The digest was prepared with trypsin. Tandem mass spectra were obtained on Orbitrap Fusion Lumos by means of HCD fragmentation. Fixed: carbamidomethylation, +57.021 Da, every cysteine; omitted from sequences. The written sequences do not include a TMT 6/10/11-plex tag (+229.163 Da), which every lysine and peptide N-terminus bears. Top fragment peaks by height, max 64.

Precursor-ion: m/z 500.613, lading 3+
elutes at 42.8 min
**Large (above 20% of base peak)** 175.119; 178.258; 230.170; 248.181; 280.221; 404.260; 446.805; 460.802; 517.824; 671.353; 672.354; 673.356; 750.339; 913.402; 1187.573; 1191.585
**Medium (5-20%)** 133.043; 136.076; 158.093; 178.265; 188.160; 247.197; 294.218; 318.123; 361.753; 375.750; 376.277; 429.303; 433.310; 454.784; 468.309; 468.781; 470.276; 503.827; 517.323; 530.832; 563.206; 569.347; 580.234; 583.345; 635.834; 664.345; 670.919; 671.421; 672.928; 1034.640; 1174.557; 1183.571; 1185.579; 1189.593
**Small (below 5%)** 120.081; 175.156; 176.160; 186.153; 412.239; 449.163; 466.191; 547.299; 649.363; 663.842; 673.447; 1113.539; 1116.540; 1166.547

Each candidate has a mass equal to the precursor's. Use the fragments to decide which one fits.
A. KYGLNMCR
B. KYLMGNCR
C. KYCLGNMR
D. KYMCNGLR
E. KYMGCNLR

The answer is A, KYGLNMCR. Matched b and y ions per candidate: 12 for A, 6 for B, 5 for C, 5 for D and 5 for E.

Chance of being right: 99%
Peak annotations: 133.043 imm. C(cam) | 136.076 imm. Y | 158.093 y1-NH3 | 175.119 y1 | 230.170 whole tag | 294.218 b1 2+ | 318.123 y2-NH3 | 375.750 b2 2+ | 404.260 b3 2+ | 449.163 y3-NH3 | 460.802 b4 2+ | 466.191 y3 | 517.824 b5 2+ | 563.206 y4-NH3 | 580.234 y4 | 583.345 b6 2+ | 750.339 y6 | 913.402 y7 | 1034.640 b5